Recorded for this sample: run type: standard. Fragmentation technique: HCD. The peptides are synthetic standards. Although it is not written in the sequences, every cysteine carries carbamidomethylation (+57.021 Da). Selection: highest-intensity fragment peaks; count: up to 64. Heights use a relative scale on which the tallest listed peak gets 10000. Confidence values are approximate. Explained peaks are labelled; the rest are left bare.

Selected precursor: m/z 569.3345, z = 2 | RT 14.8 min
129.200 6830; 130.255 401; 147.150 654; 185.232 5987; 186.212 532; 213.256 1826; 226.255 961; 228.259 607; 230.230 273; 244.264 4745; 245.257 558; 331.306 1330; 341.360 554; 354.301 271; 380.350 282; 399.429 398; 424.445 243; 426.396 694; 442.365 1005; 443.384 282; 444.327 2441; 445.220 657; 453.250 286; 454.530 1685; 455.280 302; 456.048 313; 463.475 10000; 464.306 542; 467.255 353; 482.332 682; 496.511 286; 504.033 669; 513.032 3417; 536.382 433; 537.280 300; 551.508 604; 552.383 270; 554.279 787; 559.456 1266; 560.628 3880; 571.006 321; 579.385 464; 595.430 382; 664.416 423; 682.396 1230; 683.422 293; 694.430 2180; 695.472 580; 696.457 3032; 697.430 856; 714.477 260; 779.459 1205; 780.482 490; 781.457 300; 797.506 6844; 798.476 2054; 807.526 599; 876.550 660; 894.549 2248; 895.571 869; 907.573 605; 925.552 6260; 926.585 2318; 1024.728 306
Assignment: LVKTHDLSPK
Probability correct: 0.60